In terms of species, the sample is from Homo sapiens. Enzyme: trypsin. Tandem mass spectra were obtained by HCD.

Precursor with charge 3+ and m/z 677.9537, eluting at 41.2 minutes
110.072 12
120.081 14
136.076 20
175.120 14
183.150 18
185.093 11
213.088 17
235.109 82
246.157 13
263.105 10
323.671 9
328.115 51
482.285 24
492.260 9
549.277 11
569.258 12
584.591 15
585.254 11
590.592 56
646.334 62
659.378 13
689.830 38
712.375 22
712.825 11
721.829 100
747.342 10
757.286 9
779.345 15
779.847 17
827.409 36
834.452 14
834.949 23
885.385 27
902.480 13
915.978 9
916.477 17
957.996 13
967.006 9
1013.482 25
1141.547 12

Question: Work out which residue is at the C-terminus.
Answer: Arginine, R.

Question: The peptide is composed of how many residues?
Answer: Length: 17 residues.

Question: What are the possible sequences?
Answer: DFPDDPGM(+15.99)QWDTEHVAR, 99%

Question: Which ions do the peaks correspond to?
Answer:
y(1)+: 175.120
y(2)+: 246.157
y(4)+: 482.285
y(6)+: 712.375
y(7)+: 827.409
y(8)+: 1013.482
y(9)+: 1141.547
y(12)++: 721.829
y(13)++: 779.345
y(15)++: 885.385
y(15)+++: 590.592
b(2)+: 263.105
y(12)-CH4SO++: 689.830
y(12)-H2O++: 712.825
y(13)-CH4SO++: 747.342
a(2)+: 235.109
internal PD-CO: 185.093
internal PD: 213.088
internal PDD: 328.115
imm. H: 110.072
imm. F: 120.081
y(13)++ isotope: 779.847